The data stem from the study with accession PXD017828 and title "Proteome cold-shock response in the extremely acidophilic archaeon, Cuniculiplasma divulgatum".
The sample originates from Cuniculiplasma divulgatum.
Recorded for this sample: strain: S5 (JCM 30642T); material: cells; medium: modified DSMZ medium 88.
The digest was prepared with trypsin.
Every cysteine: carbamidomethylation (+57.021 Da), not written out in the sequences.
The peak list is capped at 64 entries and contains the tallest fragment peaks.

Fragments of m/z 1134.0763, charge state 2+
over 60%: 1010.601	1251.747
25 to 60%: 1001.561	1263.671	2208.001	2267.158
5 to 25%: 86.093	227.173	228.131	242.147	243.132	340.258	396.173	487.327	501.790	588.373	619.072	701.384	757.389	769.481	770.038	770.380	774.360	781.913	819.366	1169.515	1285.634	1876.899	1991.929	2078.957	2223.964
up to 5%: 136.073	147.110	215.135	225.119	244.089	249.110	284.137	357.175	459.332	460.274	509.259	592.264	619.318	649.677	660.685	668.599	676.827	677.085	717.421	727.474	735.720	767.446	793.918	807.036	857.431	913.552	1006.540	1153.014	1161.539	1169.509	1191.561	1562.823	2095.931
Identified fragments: y4 460.27, y7 769.48, y15 1562.82, y15++ 781.91, b5 592.26, precursor 2267.16, imm(Y) 136.07
Matches:
  YADELLPDPNAGNQPVLLEAK 60%